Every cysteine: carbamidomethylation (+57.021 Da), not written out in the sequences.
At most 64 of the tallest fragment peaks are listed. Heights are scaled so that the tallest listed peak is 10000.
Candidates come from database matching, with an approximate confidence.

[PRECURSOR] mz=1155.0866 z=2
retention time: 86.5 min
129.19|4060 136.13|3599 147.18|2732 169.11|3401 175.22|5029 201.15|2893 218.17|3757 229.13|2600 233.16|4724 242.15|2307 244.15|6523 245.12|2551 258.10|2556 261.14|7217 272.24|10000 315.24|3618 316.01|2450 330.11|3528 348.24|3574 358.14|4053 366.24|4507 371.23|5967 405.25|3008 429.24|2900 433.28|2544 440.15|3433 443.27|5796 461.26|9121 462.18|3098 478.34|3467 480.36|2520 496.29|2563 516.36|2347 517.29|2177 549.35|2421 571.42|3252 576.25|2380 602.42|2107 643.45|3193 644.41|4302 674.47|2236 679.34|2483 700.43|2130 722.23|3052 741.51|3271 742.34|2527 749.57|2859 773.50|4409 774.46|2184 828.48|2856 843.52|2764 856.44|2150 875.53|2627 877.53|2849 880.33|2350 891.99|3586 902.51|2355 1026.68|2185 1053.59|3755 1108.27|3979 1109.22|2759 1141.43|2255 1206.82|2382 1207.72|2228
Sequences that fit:
1. YLQESGVIGGAAGELDTGLYAPK, probability 90%
Molecular formula: C103H161N25O35; Precursor error: -0.0 ppm; Matched intensity: 13%; Backbone bonds with an ion: 6 of 22; Protein match: Adenylate kinase (MSMEG_3942, A0QZ93); Residues: 359-381; Protein's organism: Mycolicibacterium smegmatis; Neutral mass: 2308.159 Da; Order not shown by the fragments: Y1-Q3, E4-D16, T17-L19
Interpreted peaks:
129.19	y1-H2O
147.18	y1
244.15	y2
315.24	y3
405.25	b3
478.34	y4
516.36	b4-H2O
749.57	y7

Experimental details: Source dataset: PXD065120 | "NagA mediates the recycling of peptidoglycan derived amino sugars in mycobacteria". Organism(s): Mycolicibacterium smegmatis. Recorded for this sample: material: whole cells; medium: Middlebrook 7H9; time: mid-exponential phase (OD600 0.8); genotype: wild type. Digestion protease: trypsin. Instrument: Orbitrap Fusion. Fragment masses are of low resolution, good to about 0.5 m/z.